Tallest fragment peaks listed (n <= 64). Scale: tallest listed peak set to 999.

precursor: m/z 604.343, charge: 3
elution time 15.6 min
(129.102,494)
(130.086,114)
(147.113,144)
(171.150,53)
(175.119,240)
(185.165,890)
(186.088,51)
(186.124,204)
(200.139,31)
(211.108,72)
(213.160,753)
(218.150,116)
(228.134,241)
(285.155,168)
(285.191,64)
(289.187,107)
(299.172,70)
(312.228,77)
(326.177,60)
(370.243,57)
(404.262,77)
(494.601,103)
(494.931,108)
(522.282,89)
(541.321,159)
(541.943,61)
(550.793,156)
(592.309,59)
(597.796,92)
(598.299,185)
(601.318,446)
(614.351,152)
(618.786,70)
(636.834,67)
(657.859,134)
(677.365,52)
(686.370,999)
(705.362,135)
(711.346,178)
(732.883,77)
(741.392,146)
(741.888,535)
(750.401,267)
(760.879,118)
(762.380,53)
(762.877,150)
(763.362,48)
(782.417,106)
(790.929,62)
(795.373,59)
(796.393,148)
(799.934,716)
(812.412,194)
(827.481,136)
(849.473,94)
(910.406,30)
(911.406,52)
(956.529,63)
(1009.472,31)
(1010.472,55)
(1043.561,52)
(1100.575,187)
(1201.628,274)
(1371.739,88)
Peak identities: 175.119 y1, 404.262 y3, 541.321 y4, 827.481 y7, 956.529 y8, 1043.561 y9, 522.282 y9++, 1100.575 y10, 550.793 y10++, 1201.628 y11, 601.318 y11++, 657.859 y12++, 1371.739 y13, 686.370 y13++, 750.401 y14++, 799.934 y15++, 849.473 y16++, 213.160 b2, 312.228 b3, 592.309 y11-H2O++, 677.365 y13-H2O++, 741.392 y14-H2O++, 741.888 y14-NH3++, 790.929 y15-H2O++, 185.165 a2, 186.088 int. QG, 200.139 int. VQ-CO, 228.134 int. VQ, 285.155 int. VQG, 299.172 int. QGI
First choice: IVVQGITGSEGTKHTKR
ID confidence: firm
Calculated monoisotopic mass: 1810.0061 Da
Backbone bonds with an ion: 13 of 16
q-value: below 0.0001
Protein match: Succinate--CoA ligase [ADP-forming] subunit alpha (sucD, Q0RRJ9)
Residues: 11-27
Taxon: Frankia alni
Observed mass: 1810.007 Da
Stretches of unproven order: G11-K13, T15-K16

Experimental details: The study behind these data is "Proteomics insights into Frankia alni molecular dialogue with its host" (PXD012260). Species sampled: Frankia alni ACN14a. Conditions of this sample: strain: ACN14a. Cleaved with trypsin. The spectra were recorded on Q Exactive.